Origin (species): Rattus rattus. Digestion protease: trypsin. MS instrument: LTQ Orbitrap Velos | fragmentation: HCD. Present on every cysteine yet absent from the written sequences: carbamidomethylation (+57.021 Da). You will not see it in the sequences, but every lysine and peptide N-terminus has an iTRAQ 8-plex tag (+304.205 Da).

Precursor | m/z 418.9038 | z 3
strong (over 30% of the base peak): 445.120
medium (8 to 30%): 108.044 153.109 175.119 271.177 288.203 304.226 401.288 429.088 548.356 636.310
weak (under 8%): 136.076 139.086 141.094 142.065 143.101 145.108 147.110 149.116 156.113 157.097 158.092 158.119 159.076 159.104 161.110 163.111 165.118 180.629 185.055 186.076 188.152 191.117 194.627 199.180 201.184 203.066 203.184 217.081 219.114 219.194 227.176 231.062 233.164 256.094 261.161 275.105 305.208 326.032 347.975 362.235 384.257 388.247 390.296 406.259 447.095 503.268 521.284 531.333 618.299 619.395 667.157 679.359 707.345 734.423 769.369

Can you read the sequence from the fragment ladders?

With m/z 418.9038 and charge 3+, the precursor has a neutral mass of 1253.690 Da.

y ions in order from the C-terminus, measured from water plus a proton (19.018):
y1 175.119: +156.101 = R
y2 288.203: +113.084 = L/I
y3 401.288: +113.085 = L/I
y4 548.356: +147.068 = F
y5 619.395: +71.039 = A
y6 734.423: +115.028 = D
Taking the last y ion from MH+ leaves 520.27 = tentatively D + T, or E + S, after taking off the terminal +304.21, order unknown

Take a proton (1.007) as the start and read the b series from the N-terminus:
b1 406.259: +405.252 = T with the terminal +304.21
b2 521.284: +115.025 = D
b3 636.310: +115.026 = D
b4 707.345: +71.035 = A

We match the spectrum to TDDAFILR, calculated mass 1253.692 Da. The ladders do not distinguish L from I.

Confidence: very high
Ions assigned: 175.12 y1, 288.20 y2, 401.29 y3, 548.36 y4, 619.40 y5, 734.42 y6, 406.26 b1, 521.28 b2, 636.31 b3, 707.35 b4, 158.09 y1-NH3, 271.18 y2-NH3, 384.26 y3-NH3, 531.33 y4-NH3, 503.27 b2-H2O, 618.30 b3-H2O, 679.36 a4, 305.21 cleaved tag